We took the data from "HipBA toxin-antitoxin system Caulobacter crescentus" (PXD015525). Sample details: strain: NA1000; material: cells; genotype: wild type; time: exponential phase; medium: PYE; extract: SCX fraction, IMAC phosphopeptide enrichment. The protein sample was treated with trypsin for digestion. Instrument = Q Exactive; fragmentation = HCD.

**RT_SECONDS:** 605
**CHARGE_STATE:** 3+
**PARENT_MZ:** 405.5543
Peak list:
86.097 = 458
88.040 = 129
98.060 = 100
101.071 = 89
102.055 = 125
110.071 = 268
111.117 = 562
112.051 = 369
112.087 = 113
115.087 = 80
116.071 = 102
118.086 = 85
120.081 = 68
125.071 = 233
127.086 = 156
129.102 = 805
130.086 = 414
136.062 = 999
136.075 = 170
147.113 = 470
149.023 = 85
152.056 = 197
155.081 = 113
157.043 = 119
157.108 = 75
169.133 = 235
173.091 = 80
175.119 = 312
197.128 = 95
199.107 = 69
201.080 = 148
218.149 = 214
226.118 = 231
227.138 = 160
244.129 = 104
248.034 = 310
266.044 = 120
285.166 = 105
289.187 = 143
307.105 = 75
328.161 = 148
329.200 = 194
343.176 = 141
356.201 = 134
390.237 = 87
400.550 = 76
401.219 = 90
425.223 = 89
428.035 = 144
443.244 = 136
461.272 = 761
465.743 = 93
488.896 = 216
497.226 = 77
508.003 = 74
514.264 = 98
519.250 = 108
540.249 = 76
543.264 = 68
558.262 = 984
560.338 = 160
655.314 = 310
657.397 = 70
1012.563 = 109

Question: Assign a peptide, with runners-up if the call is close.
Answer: RQASDPVATAAK
Match confidence: 0.99

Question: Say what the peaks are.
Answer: imm D = 88.040, imm Q = 101.071, imm R-NH3 = 112.087, y1-H2O = 129.102, y1-NH3 = 130.086, y1 = 147.113, y2 = 218.149, ATA-H2O internal = 226.118, ATA internal = 244.129, b2 = 285.166, y3 = 289.187, b6^2 = 328.161, y7^2 = 329.200, b3 = 356.201, y4 = 390.237, b4-H2O = 425.223, y5 = 461.272, y10^2 = 465.743, b5-H2O = 540.249, b5 = 558.262, y6 = 560.338, b6 = 655.314, y7 = 657.397

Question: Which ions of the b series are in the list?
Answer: b2, b3, b5 and b6.

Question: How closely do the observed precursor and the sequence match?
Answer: Error -0.4 ppm vs. calculated m/z 405.5544.